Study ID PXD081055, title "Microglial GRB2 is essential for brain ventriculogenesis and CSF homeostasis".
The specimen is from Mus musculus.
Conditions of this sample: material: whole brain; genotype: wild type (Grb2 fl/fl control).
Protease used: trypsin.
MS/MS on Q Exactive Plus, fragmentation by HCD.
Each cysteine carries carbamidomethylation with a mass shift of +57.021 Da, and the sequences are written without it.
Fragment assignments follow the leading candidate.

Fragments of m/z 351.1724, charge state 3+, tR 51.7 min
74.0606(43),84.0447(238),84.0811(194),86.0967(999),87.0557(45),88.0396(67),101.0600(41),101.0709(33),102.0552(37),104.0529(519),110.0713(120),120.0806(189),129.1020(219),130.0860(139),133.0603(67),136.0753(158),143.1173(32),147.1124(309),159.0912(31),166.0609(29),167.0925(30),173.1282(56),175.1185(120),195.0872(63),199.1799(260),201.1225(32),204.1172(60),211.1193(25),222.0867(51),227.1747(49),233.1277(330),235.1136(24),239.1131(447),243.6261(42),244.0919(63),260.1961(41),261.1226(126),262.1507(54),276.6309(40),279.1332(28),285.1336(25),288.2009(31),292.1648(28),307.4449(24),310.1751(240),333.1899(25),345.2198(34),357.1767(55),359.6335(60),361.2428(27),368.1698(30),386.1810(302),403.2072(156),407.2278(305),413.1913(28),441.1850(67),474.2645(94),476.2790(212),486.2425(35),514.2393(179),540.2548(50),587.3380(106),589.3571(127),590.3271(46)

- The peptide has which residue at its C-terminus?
  Lysine [K].

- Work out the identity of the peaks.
  y1 (147.1124), y1++ (74.0606), y2 (310.1751), y3 (407.2278), y3++ (204.1172), b2 (239.1131), b3 (386.1810), b4 (514.2393), y1-H2O (129.1020), y1-NH3 (130.0860), y2-H2O (292.1648), y4-NH3++ (261.1226), b3-H2O (368.1698), a2 (211.1193), a4 (486.2425), HF internal (285.1336), HFQ internal (413.1913), immonium Q-NH3 (84.0447), immonium K-NH3 (84.0811), immonium Q (101.0709), immonium M (104.0529), immonium H (110.0713), immonium F (120.0806), immonium Y (136.0753)

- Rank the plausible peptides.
  THFQMPYK
Reliability: very high, 99%

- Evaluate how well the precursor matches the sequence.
  The m/z should be 351.1725 in theory, so the error is -0.3 ppm.

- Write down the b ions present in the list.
  b2, b3 and b4.